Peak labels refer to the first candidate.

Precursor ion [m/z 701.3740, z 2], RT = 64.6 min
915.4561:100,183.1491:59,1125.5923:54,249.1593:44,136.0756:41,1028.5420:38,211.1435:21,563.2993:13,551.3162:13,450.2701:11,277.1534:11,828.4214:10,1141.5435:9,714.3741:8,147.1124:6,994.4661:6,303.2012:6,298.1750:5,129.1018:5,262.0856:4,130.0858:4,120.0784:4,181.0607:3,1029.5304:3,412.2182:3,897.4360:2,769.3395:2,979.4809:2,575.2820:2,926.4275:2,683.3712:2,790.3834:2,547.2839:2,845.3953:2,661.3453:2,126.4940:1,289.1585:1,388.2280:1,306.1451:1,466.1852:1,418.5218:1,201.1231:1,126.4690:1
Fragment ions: 147.1124 is y1+ +K, 303.2012 is y3+ +GV, 450.2701 is y4+ +F, 551.3162 is y5+ +T, 714.3741 is y6+ +Y, 828.4214 is y7+ +N, 915.4561 is y8+ +S, 1028.5420 is y9+ +L, 1125.5923 is y10+ +P, 563.2993 is y10++, 277.1534 is b2+ +LY, 129.1018 is y1-H2O+, 130.0858 is y1-NH3+, 897.4360 is y8-H2O+, 249.1593 is a2+, 183.1491 is int PL-CO, 201.1231 is int LS, 211.1435 is int PL, 298.1750 is int PLS, 306.1451 is int TFG, 412.2182 is int PLSN, 575.2820 is int PLSNY, 120.0784 is imm F, 136.0756 is imm Y
Putative peptide: LYPLSNYTFGVK
Confidence: 0.99
PTMs: none
Formula: C68H100N14O18
Calculated monoisotopic mass: 1400.7340 Da
Intensity explained: 91%
Protein: Cleavage and polyadenylation specificity factor subunit 5 (SMACR_01968, A0A8S8ZQR3)
Species: Sordaria macrospora
Order not fixed by the main ion series: L1-Y2, G10-V11

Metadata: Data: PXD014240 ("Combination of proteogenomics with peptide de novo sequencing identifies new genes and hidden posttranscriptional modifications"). Source organism: Sordaria macrospora. Experimental condition: strain: R19027 (wild type); genotype: wild type; genome: PRJNA391581; material: mycelium; time: 7 days; medium: BMM liquid medium; method: trypsin digestion, pH 8. Proteolysis: trypsin.